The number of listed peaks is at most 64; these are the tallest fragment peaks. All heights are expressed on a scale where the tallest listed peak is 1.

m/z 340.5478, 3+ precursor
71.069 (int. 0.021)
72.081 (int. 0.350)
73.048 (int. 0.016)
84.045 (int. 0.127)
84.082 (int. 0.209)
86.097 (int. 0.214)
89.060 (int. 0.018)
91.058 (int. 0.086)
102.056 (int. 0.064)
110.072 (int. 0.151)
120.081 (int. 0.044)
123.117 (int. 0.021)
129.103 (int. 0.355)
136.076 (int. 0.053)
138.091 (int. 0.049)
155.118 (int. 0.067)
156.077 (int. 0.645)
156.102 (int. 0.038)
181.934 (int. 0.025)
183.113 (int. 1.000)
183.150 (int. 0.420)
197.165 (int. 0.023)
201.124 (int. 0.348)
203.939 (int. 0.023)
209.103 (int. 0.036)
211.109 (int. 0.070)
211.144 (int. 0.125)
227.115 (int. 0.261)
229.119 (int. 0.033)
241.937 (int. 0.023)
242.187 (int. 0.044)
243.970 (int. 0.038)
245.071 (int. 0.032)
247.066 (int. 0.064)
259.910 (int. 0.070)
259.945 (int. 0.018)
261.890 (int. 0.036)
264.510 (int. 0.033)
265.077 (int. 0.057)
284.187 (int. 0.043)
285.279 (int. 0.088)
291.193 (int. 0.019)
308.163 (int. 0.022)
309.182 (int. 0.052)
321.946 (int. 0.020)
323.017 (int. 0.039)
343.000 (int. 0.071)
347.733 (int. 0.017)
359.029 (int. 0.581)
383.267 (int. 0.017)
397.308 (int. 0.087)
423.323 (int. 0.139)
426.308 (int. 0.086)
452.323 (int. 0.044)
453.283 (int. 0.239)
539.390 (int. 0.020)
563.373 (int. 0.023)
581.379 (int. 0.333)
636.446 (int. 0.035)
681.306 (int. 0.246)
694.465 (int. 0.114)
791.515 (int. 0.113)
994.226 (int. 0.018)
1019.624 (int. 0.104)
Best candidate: EVPLKILAH, probability 0.99
Modified residues: none; Matched intensity: 47%; Bonds covered: 6 of 8; Protein's organism: Homo sapiens; Observed mass: 1018.622 Da; Order not shown by the fragments: E1-V2
Identified fragments: immonium V (72.081), immonium E-H2O (84.045), immonium K-NH3 (84.082), immonium L/I (86.097), a1 (102.056), immonium H (110.072), y1 (156.077), a2 (201.124), y2-H2O (209.103), b2-H2O (211.109), y2 (227.115), b2 (229.119), y7+++ (264.510), y5++ (291.193), b3-H2O (308.163), y6++ (347.733), KILA internal (426.308), PLKI internal (452.323), y4 (453.283), y5 (581.379), PLKILA internal (636.446), y6 (694.465), y7 (791.515), precursor (1019.624)

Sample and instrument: Species: Homo sapiens. Recorded for this sample: extract: MHC class I immunoprecipitated peptides. The peptides went into the measurement without being digested by a protease. Recorded on orbitrap.